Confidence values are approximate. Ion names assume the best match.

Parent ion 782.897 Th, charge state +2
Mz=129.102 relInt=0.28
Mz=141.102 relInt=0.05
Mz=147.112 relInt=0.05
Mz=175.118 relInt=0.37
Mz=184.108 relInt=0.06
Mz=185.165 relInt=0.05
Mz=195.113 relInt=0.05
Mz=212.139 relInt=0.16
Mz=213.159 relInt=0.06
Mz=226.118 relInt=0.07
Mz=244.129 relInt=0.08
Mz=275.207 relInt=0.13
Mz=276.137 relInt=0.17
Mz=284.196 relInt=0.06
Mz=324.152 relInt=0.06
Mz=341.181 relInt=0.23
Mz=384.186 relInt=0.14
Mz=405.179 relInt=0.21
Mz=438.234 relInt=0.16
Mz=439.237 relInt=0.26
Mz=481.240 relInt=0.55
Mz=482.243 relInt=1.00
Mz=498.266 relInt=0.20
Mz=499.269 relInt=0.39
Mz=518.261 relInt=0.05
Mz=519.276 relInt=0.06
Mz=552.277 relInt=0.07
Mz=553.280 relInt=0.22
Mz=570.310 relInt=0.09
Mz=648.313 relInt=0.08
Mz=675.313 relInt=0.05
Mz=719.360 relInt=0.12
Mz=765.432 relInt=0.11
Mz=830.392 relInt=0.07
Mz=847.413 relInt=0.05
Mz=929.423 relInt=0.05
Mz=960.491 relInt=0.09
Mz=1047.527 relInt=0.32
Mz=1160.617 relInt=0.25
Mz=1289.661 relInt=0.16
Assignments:
y1 +K: 147.112
y2 +K: 275.207
y4 +ED: 519.276
y5 +E: 648.313
y6 +A: 719.360
y7 +Q: 847.413
y8 +L: 960.491
y9 +S: 1047.527
y10 +I: 1160.617
y11 +E: 1289.661
b2 +M[Oxidation]K: 276.137
b3 +E: 405.179
b4 +I: 518.261
y1-H2O: 129.102
y7-NH3: 830.392
b2-CH4SO: 212.139
b3-CH4SO: 341.181
Possible peptides:
- M[Oxidation]KEISLQAEEDKK 0.99
Intensity explained: 37%; Bond coverage: 10 of 12; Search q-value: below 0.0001; Residues whose order the peaks leave open: M1-K2, E10-D11

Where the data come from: The sample was obtained from Schistosoma mansoni. Sample details: material: male posterior third (back end); time: adult, 45 days after mouse infection; sex: male. The protease used was trypsin.